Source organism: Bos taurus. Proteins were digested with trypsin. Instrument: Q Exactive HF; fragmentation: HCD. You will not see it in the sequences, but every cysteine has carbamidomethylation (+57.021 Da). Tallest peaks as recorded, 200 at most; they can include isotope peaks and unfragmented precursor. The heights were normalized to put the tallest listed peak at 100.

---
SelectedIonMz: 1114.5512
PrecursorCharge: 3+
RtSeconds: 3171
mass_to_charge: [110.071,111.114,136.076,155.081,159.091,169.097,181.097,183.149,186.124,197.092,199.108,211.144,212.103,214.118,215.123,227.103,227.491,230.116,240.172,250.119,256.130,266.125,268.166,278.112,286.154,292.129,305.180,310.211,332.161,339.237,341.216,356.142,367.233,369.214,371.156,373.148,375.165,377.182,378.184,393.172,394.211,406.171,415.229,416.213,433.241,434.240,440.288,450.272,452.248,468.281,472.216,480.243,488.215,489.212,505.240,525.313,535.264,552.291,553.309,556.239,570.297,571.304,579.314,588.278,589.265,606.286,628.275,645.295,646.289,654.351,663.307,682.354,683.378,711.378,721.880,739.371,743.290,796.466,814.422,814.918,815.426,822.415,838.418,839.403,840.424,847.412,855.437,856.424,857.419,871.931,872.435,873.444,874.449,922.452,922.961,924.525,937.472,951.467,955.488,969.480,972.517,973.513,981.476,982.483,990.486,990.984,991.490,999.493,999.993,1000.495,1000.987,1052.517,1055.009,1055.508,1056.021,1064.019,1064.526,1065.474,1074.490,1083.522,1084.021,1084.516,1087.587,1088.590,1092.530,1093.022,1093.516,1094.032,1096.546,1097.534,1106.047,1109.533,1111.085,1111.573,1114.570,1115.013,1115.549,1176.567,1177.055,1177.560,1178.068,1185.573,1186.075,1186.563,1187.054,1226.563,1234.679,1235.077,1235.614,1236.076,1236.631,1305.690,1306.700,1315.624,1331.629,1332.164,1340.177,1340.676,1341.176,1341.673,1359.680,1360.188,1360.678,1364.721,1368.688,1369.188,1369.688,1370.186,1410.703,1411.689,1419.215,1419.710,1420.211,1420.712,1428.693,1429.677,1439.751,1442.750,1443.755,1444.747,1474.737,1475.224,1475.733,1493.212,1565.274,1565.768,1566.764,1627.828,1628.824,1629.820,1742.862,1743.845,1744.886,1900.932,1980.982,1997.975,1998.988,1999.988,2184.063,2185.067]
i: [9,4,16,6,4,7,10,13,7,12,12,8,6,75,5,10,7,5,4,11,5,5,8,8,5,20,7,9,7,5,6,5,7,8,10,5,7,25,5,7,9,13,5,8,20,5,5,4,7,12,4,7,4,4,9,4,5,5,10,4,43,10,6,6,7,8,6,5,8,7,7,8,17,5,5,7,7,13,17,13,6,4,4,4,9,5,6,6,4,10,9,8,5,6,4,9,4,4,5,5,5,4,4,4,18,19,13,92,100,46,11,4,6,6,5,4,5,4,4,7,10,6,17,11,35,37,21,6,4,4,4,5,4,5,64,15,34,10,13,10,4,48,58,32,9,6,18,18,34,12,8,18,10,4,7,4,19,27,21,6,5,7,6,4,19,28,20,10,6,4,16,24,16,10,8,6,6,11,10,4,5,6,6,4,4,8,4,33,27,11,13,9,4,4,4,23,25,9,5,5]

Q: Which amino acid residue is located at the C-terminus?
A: K (lysine).

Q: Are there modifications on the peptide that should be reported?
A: Yes. The peptide carries the following: deamidation on N16.

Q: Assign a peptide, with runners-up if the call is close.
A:
  VNYQTGPIVWGEPGTN(+0.98)GQHAFYQLIHQGTK, secure, 99%

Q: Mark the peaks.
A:
110.071  imm(H)
136.076  imm(Y)
155.081  internal GP
159.091  imm(W)
183.149  internal PI-CO
186.124  a(2)
197.092  b(2)-NH3
199.108  internal EP-CO
211.144  internal PI
214.118  b(2)
215.123  b(2) isotope
227.103  internal EP
250.119  internal NY-CO
256.130  internal TGP
266.125  internal QH
268.166  internal GPI
278.112  internal NY
286.154  internal VW
292.129  internal YQ
305.180  y(3)
310.211  internal PIV
367.233  internal GPIV
369.214  internal TGPI
371.156  internal PGTN(+0.98)
373.148  internal WGE
377.182  b(3)
378.184  b(3) isotope
406.171  internal NYQ
415.229  y(4)-H2O
416.213  y(4)-NH3
433.241  y(4)
434.240  y(4) isotope
472.216  internal VWGE
488.215  b(4)-NH3
505.240  b(4)
552.291  y(5)-H2O
553.309  internal PIVWG
556.239  internal PGTN(+0.98)GQ
570.297  y(5)
571.304  y(5) isotope
588.278  b(5)-H2O
589.265  b(5)-NH3
606.286  b(5)
645.295  b(6)-H2O
646.289  b(6)-NH3
663.307  b(6)
682.354  internal PIVWGE
683.378  y(6)
721.880  y(12)++
796.466  y(7)
814.422  y(14)++
814.918  y(14)++ isotope
815.426  y(14)++ 2nd isotope
855.437  b(8)-H2O
856.424  b(8)-NH3
857.419  b(8)-NH3 isotope
871.931  y(15)++
872.435  y(15)++ isotope
922.452  y(16)++
922.961  y(16)++ isotope
924.525  y(8)
955.488  b(9)-NH3
972.517  b(9)
973.513  b(9) isotope
990.486  y(18)-H2O++
990.984  y(18)-H2O++ isotope
991.490  y(18)-H2O++ 2nd isotope
999.493  y(18)++
999.993  y(18)++ isotope
1000.495  y(18)++ 2nd isotope
1055.009  y(19)-H2O++
1055.508  y(19)-H2O++ isotope
1064.019  y(19)++
1064.526  y(19)++ isotope
1083.522  y(20)-H2O++
1084.021  y(20)-NH3++
1084.516  y(20)-NH3++ isotope
1087.587  y(9)
1088.590  y(9) isotope
1092.530  y(20)++
1093.022  y(20)++ isotope
1093.516  y(20)++ 2nd isotope
1176.567  y(21)-H2O++
1185.573  y(21)++
1186.075  y(21)++ isotope
1305.690  y(11)
1306.700  y(11) isotope
1340.177  y(24)++
1340.676  y(24)++ isotope
1341.176  y(24)++ 2nd isotope
1341.673  y(24)++ 3rd isotope
1359.680  y(25)-H2O++
1360.188  y(25)-H2O++ isotope
1360.678  y(25)-H2O++ 2nd isotope
1368.688  y(25)++
1369.188  y(25)++ isotope
1369.688  y(25)++ 2nd isotope
1370.186  y(25)++ 3rd isotope
1410.703  y(26)-NH3++
1419.215  y(26)++
1419.710  y(26)++ isotope
1420.211  y(26)++ 2nd isotope
1420.712  y(26)++ 3rd isotope
1442.750  y(12)
1443.755  y(12) isotope
1444.747  y(12) 2nd isotope
1474.737  y(27)-NH3++
1627.828  y(14)
1628.824  y(14) isotope
1629.820  y(14) 2nd isotope
1742.862  y(15)
1900.932  y(17)
1980.982  y(18)-NH3
1997.975  y(18)
1998.988  y(18) isotope
1999.988  y(18) 2nd isotope
2184.063  y(20)
2185.067  y(20) isotope

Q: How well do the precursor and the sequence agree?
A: theoretical_mz=1114.5495; error=+1.6 ppm.

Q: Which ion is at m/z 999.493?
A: The peak at m/z 999.493 is the ion y(18)++, which here means the last 18 residues (PGTNGQHAFYQLIHQGTK), charge 2+.